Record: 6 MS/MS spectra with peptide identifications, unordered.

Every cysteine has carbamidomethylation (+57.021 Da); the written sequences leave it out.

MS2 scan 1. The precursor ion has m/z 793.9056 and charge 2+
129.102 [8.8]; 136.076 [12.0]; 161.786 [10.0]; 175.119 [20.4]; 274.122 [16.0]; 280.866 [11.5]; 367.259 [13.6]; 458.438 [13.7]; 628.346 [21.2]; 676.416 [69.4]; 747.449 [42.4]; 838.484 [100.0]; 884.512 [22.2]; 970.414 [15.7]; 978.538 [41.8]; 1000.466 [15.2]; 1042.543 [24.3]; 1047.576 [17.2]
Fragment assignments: {"175.119": "y1", "628.346": "y5", "838.484": "y7", "1042.543": "y9", "274.122": "b3", "978.538": "y9-64"}
Call: MAAASLGM[+15.9949]PLPINER
Confidence: good, 90%
Formula: C67H115N19O21S2; Order not shown by the fragments: M1-A3, A4-L6, G7-M8, P9-L10, P11-E14

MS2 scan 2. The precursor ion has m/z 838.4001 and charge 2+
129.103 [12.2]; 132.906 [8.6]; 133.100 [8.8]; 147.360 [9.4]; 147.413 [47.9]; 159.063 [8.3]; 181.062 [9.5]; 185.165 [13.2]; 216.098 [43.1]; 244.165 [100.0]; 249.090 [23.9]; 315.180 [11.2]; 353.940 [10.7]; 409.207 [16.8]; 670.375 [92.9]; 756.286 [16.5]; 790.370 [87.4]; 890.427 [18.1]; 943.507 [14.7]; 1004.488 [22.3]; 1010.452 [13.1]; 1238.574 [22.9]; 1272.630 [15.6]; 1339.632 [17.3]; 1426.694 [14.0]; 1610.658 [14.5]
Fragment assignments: {"244.165": "y2", "670.375": "y6", "1272.630": "y11", "216.098": "b2", "129.103": "y1-18"}
Call: SQSTTNNSWPESIPK
Confidence: good, 90%
Formula: C71H110N20O27; Order not shown by the fragments: S1-Q2, S3-T4, T5-W9, P10-I13, P14-K15

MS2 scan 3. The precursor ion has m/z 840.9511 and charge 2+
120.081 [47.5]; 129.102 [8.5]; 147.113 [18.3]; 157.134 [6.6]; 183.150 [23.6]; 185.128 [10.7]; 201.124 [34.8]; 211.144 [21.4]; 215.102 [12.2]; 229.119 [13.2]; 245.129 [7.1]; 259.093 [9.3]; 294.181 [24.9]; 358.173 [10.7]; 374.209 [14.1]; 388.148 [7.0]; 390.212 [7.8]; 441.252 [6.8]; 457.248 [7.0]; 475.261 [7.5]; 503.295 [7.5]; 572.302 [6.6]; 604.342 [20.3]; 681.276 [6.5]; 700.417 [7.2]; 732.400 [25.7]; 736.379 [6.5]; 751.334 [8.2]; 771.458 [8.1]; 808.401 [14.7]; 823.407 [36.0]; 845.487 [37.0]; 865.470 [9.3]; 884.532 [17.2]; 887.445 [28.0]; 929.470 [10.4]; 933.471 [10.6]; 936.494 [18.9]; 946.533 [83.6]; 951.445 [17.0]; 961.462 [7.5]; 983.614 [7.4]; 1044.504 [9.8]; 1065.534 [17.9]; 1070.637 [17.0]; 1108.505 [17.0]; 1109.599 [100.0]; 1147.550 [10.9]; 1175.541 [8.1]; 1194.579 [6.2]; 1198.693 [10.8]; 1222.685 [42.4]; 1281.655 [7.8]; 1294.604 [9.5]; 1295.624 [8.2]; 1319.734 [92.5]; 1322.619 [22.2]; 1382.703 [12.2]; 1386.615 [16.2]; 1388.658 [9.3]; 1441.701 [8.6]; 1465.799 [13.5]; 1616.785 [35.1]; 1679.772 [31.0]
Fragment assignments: {"390.212": "y3", "503.295": "y4", "604.342": "y5", "732.400": "y6", "845.487": "y7", "946.533": "y8", "1109.599": "y9", "1222.685": "y10", "1319.734": "y11", "215.102": "b2", "572.302": "b5", "183.150": "internal PL-28", "211.144": "internal PL", "245.129": "internal FP", "374.209": "internal PLY", "120.081": "Imm-F"}
Call: VDFPLYTLQTLTNR
Confidence: firm, 99%
Formula: C77H121N19O23; Order not shown by the fragments: V1-D2, T12-R14

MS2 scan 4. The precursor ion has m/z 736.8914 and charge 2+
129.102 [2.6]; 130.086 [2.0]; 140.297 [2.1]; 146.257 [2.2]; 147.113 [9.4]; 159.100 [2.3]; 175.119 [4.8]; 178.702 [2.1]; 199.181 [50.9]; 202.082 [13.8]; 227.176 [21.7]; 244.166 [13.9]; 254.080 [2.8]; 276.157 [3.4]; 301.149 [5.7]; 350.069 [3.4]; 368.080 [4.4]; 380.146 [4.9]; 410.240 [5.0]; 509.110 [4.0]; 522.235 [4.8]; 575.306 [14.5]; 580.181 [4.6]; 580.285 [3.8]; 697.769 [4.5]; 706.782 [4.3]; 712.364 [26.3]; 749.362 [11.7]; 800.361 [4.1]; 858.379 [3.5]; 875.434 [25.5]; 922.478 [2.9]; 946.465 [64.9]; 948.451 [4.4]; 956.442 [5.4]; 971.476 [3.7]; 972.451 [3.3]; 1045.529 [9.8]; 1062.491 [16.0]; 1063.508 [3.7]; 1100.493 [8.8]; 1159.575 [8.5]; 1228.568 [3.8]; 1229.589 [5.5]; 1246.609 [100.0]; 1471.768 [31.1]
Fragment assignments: {"147.113": "y1", "276.157": "y2", "575.306": "y5", "712.364": "y6", "875.434": "y7", "946.465": "y8", "1045.529": "y9", "1159.575": "y10", "580.285": "y10(2+)", "1246.609": "y11", "227.176": "b2", "129.102": "y1-18", "130.086": "y1-17", "1229.589": "y11-17", "410.240": "b4-18", "199.181": "a2", "202.082": "internal SN", "301.149": "internal SNV"}
Call: IISNVAYHGELEK
Confidence: firm, 99%
Formula: C66H105N17O21; Order not shown by the fragments: G9-L11

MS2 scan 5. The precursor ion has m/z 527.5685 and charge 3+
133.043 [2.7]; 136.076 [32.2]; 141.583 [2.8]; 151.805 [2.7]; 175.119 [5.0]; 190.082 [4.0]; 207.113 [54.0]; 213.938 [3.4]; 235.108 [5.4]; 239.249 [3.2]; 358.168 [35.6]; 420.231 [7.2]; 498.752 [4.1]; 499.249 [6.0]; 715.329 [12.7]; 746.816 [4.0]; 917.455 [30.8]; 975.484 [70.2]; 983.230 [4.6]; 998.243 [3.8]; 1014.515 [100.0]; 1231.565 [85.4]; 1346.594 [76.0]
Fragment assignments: {"175.119": "y1", "917.455": "y7", "1014.515": "y8", "1231.565": "y10", "1346.594": "y11", "235.108": "b2", "498.752": "y8-18(2+)", "499.249": "y8-17(2+)", "746.816": "y12-17(2+)", "207.113": "a2", "133.043": "Imm-C(cam)", "136.076": "Imm-Y"}
Call: AYDGCPPPYDNRR
Confidence: good, 90%
Formula: C67H97N21O22S; Order not shown by the fragments: A1-Y2, G4-C5, P7-R12

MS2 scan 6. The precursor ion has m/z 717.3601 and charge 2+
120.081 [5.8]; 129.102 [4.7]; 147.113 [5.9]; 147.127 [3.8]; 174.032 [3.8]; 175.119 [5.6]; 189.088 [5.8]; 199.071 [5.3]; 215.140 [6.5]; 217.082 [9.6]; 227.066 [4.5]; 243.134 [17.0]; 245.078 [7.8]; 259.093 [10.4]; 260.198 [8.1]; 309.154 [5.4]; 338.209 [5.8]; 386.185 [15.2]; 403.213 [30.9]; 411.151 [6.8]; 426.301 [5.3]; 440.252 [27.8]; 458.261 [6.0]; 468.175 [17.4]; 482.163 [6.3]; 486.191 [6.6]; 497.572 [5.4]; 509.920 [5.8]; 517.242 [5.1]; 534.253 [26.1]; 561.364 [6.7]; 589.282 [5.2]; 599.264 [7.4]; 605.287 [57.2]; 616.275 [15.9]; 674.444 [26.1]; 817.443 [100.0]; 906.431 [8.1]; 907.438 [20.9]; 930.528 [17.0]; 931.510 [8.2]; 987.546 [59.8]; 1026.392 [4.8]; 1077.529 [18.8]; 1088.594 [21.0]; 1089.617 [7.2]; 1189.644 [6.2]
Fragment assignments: {"175.119": "y1", "403.213": "y3", "534.253": "y4", "605.287": "y5", "817.443": "y7", "930.528": "y8", "987.546": "y9", "1088.594": "y10", "1189.644": "y11", "245.078": "b2", "386.185": "y3-17", "227.066": "b2-18", "599.264": "b6-18", "217.082": "a2"}
Call: EDTTGLVLAMPMR
Confidence: firm, 99%
Formula: C60H104N16O20S2; Order not shown by the fragments: E1-D2, V7-L8, P11-M12

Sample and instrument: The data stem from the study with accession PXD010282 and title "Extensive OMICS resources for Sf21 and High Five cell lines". The study covers Spodoptera frugiperda and Trichoplusia ni. The protease here was trypsin. These are deconvoluted peaks, so an ion of higher charge, the precursor included, can appear at its 1+ m/z.